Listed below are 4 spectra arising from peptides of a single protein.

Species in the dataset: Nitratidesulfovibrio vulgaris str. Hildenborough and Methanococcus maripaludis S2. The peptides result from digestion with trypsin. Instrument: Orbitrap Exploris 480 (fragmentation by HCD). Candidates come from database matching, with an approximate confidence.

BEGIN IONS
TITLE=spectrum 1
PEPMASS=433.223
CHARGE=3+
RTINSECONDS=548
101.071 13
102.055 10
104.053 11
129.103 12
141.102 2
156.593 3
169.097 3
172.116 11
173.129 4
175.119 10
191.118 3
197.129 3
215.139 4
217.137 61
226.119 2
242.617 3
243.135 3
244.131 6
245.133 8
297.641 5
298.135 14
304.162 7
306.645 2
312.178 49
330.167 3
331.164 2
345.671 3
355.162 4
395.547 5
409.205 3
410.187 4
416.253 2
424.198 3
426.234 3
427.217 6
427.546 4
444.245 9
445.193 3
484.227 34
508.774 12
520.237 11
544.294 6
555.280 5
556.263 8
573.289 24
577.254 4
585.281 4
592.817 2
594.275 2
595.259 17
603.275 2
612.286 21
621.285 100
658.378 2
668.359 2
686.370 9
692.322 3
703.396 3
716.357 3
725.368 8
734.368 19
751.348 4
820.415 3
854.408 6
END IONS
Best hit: KDSIELQGDHR (prob. 0.99)
Peak identities: 312.178 [y2]; 484.227 [y4]; 573.289 [b5]; 612.286 [y5]; 595.259 [y5-NH3]; 298.135 [y5-NH3^2+]; 101.071 [Q immonium]; 175.119 [y1]; 102.055 [E immonium]; 444.245 [b4]; 686.370 [b6]; 556.263 [b5-NH3]; 725.368 [y6]; 427.217 [precursor-H2O^3+]; 244.131 [b2]; 854.408 [y7]; 555.280 [b5-H2O]; 297.641 [y5-H2O^2+]; 427.546 [precursor-NH3^3+]; 215.139 [internal-IE-CO]; 585.281 [y10^2+]; 445.193 [internal-DSIE]; 242.617 [y4^2+]; 156.593 [y2^2+]; 426.234 [b4-H2O]; 330.167 [internal-SIE]; 243.135 [internal-IE]; 668.359 [b6-H2O]; 331.164 [b3]; 658.378 [a6]; 594.275 [y5-H2O]; 416.253 [a4]; 306.645 [y5^2+]; 226.119 [b2-H2O]

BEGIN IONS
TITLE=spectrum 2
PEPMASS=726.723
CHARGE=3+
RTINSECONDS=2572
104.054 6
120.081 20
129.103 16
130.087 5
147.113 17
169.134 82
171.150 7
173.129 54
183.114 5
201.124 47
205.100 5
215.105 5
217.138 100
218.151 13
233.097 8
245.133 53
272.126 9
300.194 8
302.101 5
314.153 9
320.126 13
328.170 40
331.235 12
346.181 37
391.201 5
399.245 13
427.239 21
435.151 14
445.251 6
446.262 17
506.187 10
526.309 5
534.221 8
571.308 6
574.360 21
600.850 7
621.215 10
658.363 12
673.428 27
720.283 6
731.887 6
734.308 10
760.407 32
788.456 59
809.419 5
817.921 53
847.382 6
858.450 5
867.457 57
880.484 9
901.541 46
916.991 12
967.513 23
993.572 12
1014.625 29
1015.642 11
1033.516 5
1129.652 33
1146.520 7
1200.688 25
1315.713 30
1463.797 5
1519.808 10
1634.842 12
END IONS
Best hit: LMTVVDGFDADLIDVKDLAK (prob. 0.99)
Peak identities: 217.138 [a2]; 788.456 [y7]; 867.457 [y16^2+]; 245.133 [b2]; 817.921 [y15^2+]; 201.124 [y2-NH3]; 901.541 [y8]; 328.170 [b3-H2O]; 346.181 [b3]; 1129.652 [y10]; 760.407 [y14^2+]; 1315.713 [y12]; 1014.625 [y9]; 673.428 [y6]; 1200.688 [y11]; 967.513 [y18^2+]; 574.360 [y5]; 427.239 [b4-H2O]; 120.081 [F immonium]; 446.262 [y4]; 147.113 [y1]; 129.103 [y1-H2O]; 435.151 [internal-DGFD]; 218.151 [y2]; 320.126 [internal-DGF]; 658.363 [y12^2+]; 916.991 [y17^2+]; 331.235 [y3]; 1634.842 [y15]; 1519.808 [y14]; 272.126 [internal-VDG]; 233.097 [internal-MT]; 300.194 [internal-TVV]; 600.850 [y11^2+]; 1146.520 [b11-H2O]; 104.054 [M immonium]; 445.251 [b4]; 302.101 [internal-DAD]; 215.105 [internal-VD]; 526.309 [b5-H2O]; 858.450 [y16-H2O^2+]; 130.087 [y1-NH3]; 205.100 [internal-GF]

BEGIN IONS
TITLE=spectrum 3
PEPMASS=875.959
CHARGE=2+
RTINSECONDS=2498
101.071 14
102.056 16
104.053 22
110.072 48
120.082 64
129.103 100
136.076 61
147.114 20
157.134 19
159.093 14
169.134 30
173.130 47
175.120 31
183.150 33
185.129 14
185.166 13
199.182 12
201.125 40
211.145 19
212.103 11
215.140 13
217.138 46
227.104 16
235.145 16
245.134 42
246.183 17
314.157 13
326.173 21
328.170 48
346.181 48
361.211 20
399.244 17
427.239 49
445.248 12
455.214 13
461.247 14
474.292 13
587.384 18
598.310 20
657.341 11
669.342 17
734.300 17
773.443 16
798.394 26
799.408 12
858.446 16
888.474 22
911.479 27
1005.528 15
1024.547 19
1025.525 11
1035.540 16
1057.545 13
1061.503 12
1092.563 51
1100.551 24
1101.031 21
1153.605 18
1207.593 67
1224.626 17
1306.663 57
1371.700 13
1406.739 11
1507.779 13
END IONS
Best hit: LMTVVDGFDADLIDVK (prob. 0.99)
Peak identities: 129.103 [y1-H2O]; 1207.593 [y11]; 120.082 [F immonium]; 1306.663 [y12]; 1092.563 [y10]; 427.239 [b4-H2O]; 346.181 [b3]; 328.170 [b3-H2O]; 217.138 [a2]; 245.134 [b2]; 888.474 [y8]; 104.053 [M immonium]; 361.211 [y3]; 147.114 [y1]; 587.384 [y5]; 246.183 [y2]; 1035.540 [y9]; 773.443 [y7]; 474.292 [y4]; 445.248 [b4]

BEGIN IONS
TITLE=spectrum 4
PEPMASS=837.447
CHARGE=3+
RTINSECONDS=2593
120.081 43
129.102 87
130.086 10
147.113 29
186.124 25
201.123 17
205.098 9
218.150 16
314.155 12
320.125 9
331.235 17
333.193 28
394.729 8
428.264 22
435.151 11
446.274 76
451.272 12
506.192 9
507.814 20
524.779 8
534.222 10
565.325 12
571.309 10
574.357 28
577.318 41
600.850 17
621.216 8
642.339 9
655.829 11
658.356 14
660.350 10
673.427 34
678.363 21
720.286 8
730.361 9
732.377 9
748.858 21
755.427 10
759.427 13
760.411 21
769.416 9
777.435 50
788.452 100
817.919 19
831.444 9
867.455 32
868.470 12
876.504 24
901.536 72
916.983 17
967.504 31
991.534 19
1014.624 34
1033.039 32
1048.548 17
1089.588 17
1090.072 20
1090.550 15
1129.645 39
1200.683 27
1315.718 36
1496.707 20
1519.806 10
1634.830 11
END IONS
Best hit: FGKLMTVVDGFDADLIDVKDLAK (prob. 0.99)
Peak identities: 788.452 [y7]; 129.102 [y1-H2O]; 446.274 [b4]; 901.536 [y8]; 777.435 [b7]; 120.081 [F immonium]; 577.318 [b5]; 1129.645 [y10]; 1315.718 [y12]; 673.427 [y6]; 1014.624 [y9]; 867.455 [y16^2+]; 1033.039 [b19^2+]; 967.504 [y18^2+]; 147.113 [y1]; 574.357 [y5]; 333.193 [b3]; 1200.683 [y11]; 186.124 [internal-GK]; 876.504 [b8]; 428.264 [b4-H2O]; 748.858 [b14^2+]; 678.363 [b6]; 760.411 [y14^2+]; 1496.707 [b14]; 507.814 [y9^2+]; 817.919 [y15^2+]; 991.534 [b9]; 201.123 [y2-NH3]; 1048.548 [b10]; 1089.588 [y20^2+]; 331.235 [y3]; 916.983 [y17^2+]; 600.850 [y11^2+]; 218.150 [y2]; 1090.550 [b20^2+]; 658.356 [y12^2+]; 759.427 [b7-H2O]; 565.325 [y10^2+]; 451.272 [y8^2+]; 655.829 [b12^2+]; 435.151 [internal-DGFD]; 1634.830 [y15]; 1519.806 [y14]; 660.350 [b6-H2O]; 130.086 [y1-NH3]; 320.125 [internal-DGF]; 831.444 [precursor-H2O^3+]; 205.098 [b2]; 769.416 [y21^3+]; 524.779 [b10^2+]; 394.729 [y7^2+]

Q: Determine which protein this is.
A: Protein translation factor SUI1 homolog (MMP1406, Q6LXE5, Methanococcus maripaludis).

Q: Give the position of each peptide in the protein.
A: FGKLMTVVDGFDADLIDVKDLAK (36-58), LMTVVDGFDADLIDVK (39-54), LMTVVDGFDADLIDVKDLAK (39-58), KDSIELQGDHR (72-82).

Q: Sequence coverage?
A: Out of 102 residues, 34; that is 33%.